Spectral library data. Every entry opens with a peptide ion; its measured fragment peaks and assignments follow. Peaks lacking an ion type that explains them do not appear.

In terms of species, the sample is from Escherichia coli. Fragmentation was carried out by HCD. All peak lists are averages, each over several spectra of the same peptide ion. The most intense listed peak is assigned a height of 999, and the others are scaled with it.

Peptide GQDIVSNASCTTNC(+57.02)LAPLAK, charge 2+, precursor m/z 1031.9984
101.071 ... 157 imm Q
129.102 ... 426 y(1)-H2O
130.086 ... 87 y(1)-NH3
141.102 ... 87 AP-CO internal
147.113 ... 152 y(1)
169.061 ... 161 b(2)-NH3
169.097 ... 137 AP internal
183.149 ... 163 PL-CO internal
185.127 ... 145 LA internal
185.165 ... 68 IV-CO internal
186.087 ... 490 b(2)
200.139 ... 84 y(2)-H2O
201.123 ... 255 y(2)-NH3
202.082 ... 69 SN internal
211.144 ... 170 PL internal
213.159 ... 58 IV internal
216.098 ... 67 TN internal
218.149 ... 312 y(2)
229.118 ... 171 DI internal
244.092 ... 138 QD internal
283.103 ... 76 b(3)-H2O
284.087 ... 381 b(3)-NH3
301.113 ... 999 b(3)
328.186 ... 57 DIV internal
331.233 ... 77 y(3)
386.203 ... 181 a(4)
414.197 ... 100 b(4)
428.286 ... 900 y(4)
499.323 ... 217 y(5)
612.407 ... 65 y(6)
772.437 ... 91 y(7)
1278.612 ... 64 y(12)
Confidence in the match: very strong